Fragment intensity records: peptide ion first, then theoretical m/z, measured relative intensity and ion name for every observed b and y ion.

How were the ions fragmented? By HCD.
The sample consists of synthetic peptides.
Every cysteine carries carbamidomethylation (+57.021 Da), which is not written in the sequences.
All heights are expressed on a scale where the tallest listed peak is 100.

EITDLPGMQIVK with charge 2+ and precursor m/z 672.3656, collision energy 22
772.439 (Intensität 100) [y7]
1101.597 (Intensität 32) [y10]
572.293 (Intensität 14) [b5]
459.209 (Intensität 13) [b4]
243.134 (Intensität 11) [b2]
1000.550 (Intensität 11) [y9]
551.302 (Intensität 9) [y10(2+)]
885.523 (Intensität 7) [y8]
675.386 (Intensität 5) [y6]
147.113 (Intensität 4) [y1]
443.265 (Intensität 4) [y8(2+)]
246.181 (Intensität 2) [y2]
344.182 (Intensität 2) [b3]
487.324 (Intensität 2) [y4]

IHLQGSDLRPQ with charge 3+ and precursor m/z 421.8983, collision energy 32
251.150 (Intensität 100) [b2]
513.314 (Intensität 100) [y4]
628.341 (Intensität 77) [y5]
244.129 (Intensität 68) [y2]
400.230 (Intensität 54) [y3]
364.234 (Intensität 47) [b3]
147.076 (Intensität 29) [y1]
549.314 (Intensität 15) [b5]
715.373 (Intensität 11) [y6]
492.293 (Intensität 8) [b4]
772.395 (Intensität 8) [y7]
751.373 (Intensität 6) [b7]
246.650 (Intensität 4) [b4(2+)]

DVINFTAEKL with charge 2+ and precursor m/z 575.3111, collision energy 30
822.436 (Intensität 100) [y7]
215.103 (Intensität 81) [b2]
935.520 (Intensität 74) [y8]
708.393 (Intensität 48) [y6]
561.324 (Intensität 39) [y5]
260.197 (Intensität 31) [y2]
460.277 (Intensität 21) [y4]
328.187 (Intensität 15) [b3]
389.239 (Intensität 13) [y3]
468.263 (Intensität 10) [y8(2+)]
442.230 (Intensität 6) [b4]
589.298 (Intensität 6) [b5]
132.102 (Intensität 5) [y1]

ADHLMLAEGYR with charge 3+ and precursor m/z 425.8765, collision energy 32
395.204 (Intensität 100) [y3]
524.246 (Intensität 90) [y4]
437.214 (Intensität 55) [b4]
175.119 (Intensität 54) [y1]
568.255 (Intensität 54) [b5]
595.283 (Intensität 53) [y5]
324.130 (Intensität 46) [b3]
681.339 (Intensität 25) [b6]
338.182 (Intensität 14) [y2]
708.367 (Intensität 6) [y6]
752.376 (Intensität 6) [b7]
169.595 (Intensität 3) [y2(2+)]
187.071 (Intensität 3) [b2]
198.106 (Intensität 2) [y3(2+)]
839.408 (Intensität 2) [y7]

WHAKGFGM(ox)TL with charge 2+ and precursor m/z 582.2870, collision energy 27
324.146 (Intensität 100) [b2]
840.428 (Intensität 75) [y8]
489.247 (Intensität 58) [y9(2+)]
233.150 (Intensität 32) [y2]
516.740 (Intensität 22) [b9(2+)]
395.183 (Intensität 15) [b3]
132.102 (Intensität 14) [y1]
977.487 (Intensität 14) [y9]
931.424 (Intensität 13) [b8]
466.216 (Intensität 11) [b8(2+)]
727.367 (Intensität 11) [b6]
769.391 (Intensität 11) [y7]
784.389 (Intensität 8) [b7]
523.278 (Intensität 5) [b4]
641.296 (Intensität 4) [y6]
437.206 (Intensität 3) [y4]
580.299 (Intensität 3) [b5]
1032.472 (Intensität 3) [b9]
380.185 (Intensität 2) [y3]
420.718 (Intensität 2) [y8(2+)]
584.275 (Intensität 2) [y5]

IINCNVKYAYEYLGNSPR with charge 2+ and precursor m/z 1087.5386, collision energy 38
1169.559 (Intensität 100) [y10]
1332.622 (Intensität 99) [y11]
1098.521 (Intensität 59) [y9]
1460.717 (Intensität 57) [y12]
806.416 (Intensität 51) [y7]
272.172 (Intensität 39) [y2]
227.175 (Intensität 35) [b2]
935.458 (Intensität 32) [y8]
359.204 (Intensität 28) [y3]
341.218 (Intensität 26) [b3]
530.268 (Intensität 25) [y5]
175.119 (Intensität 22) [y1]
714.360 (Intensität 10) [b6]
473.247 (Intensität 9) [y4]
501.249 (Intensität 9) [b4]
643.352 (Intensität 9) [y6]
1559.785 (Intensität 7) [y13]

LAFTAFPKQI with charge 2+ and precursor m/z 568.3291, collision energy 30
485.308 (Intensität 100) [y4]
185.128 (Intensität 55) [b2]
632.377 (Intensität 44) [y5]
804.461 (Intensität 42) [y7]
951.530 (Intensität 35) [y8]
703.414 (Intensität 34) [y6]
132.102 (Intensität 25) [y1]
1022.567 (Intensität 17) [y9]
260.160 (Intensität 14) [y2]
332.197 (Intensität 13) [b3]
388.255 (Intensität 11) [y3]
504.282 (Intensität 10) [b5]
1004.556 (Intensität 10) [b9]
433.245 (Intensität 7) [b4]
502.782 (Intensität 6) [b9(2+)]
651.350 (Intensität 6) [b6]
511.787 (Intensität 3) [y9(2+)]
316.692 (Intensität 2) [y5(2+)]

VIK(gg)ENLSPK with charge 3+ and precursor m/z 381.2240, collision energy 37
244.166 (Intensität 100) [y2]
331.198 (Intensität 47) [y3]
147.113 (Intensität 30) [y1]
687.367 (Intensität 21) [y6]
558.325 (Intensität 10) [y5]
213.160 (Intensität 7) [b2]
444.282 (Intensität 7) [y4]
344.187 (Intensität 3) [y6(2+)]
455.298 (Intensität 2) [b3]
929.505 (Intensität 2) [y7]

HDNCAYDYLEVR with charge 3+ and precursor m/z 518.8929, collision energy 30
598.204 (Intensität 100) [b5]
794.404 (Intensität 94) [y6]
679.377 (Intensität 78) [y5]
516.314 (Intensität 76) [y4]
403.230 (Intensität 60) [y3]
527.167 (Intensität 58) [b4]
876.294 (Intensität 53) [b7]
957.468 (Intensität 45) [y7]
274.187 (Intensität 43) [y2]
264.087 (Intensität 18) [b4(2+)]
1039.357 (Intensität 16) [b8]
175.119 (Intensität 15) [y1]
761.267 (Intensität 14) [b6]
253.093 (Intensität 12) [b2]
367.136 (Intensität 11) [b3]
299.606 (Intensität 10) [b5(2+)]
340.192 (Intensität 4) [y5(2+)]
258.661 (Intensität 2) [y4(2+)]
1152.442 (Intensität 1) [b9]

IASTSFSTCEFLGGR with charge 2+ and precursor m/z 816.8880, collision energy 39
1026.467 (Intensität 100) [y9]
185.128 (Intensität 54) [b2]
1173.536 (Intensität 46) [y10]
939.435 (Intensität 42) [y8]
289.162 (Intensität 41) [y3]
549.314 (Intensität 40) [y5]
1260.568 (Intensität 40) [y11]
838.388 (Intensität 36) [y7]
175.119 (Intensität 22) [y1]
402.246 (Intensität 21) [y4]
1448.647 (Intensität 19) [y13]
678.357 (Intensität 16) [y6]
1361.615 (Intensität 11) [y12]
232.140 (Intensität 9) [y2]
272.160 (Intensität 8) [b3]
1519.685 (Intensität 6) [y14]